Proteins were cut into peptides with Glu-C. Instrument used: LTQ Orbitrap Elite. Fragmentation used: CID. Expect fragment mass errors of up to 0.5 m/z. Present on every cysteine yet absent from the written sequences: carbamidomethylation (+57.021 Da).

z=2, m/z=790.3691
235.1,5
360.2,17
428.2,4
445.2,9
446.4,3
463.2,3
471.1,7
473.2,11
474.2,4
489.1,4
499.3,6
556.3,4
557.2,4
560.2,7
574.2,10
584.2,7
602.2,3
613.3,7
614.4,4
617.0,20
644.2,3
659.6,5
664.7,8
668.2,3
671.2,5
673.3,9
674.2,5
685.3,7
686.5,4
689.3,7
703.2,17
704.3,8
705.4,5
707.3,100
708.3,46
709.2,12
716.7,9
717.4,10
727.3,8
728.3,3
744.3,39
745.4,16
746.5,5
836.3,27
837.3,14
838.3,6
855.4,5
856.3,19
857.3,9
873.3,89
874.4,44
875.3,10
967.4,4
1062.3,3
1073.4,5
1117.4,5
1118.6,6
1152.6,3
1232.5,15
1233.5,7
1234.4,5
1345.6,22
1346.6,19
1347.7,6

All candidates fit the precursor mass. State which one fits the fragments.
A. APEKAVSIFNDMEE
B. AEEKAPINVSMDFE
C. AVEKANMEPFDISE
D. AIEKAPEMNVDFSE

Option C, AVEKANMEPFDISE.

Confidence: 0.99
Annotated peaks: y6 707.3, b8 873.3, y6 13C 708.3, b8 13C 874.4, b7 744.3, y7 836.3, b12 1345.6, b11²⁺ 617.0, b8-NH3 856.3, b12 13C 1346.6, b7 13C 745.4, b11 1232.5, y7 13C 837.3, b12²⁺ 673.3, y4-H2O 445.2, b13²⁺ 716.7, b8-NH3 13C 857.3, b7-NH3 727.3, b11 13C 1233.5, y6-H2O 689.3, b6 613.3, b5 499.3, b10 1117.4, b8-H2O 855.4, y2 235.1, y8 967.4, b6 13C 614.4, b4 428.2, y4-H2O 13C 446.4, b7-NH3 13C 728.3, y4 463.2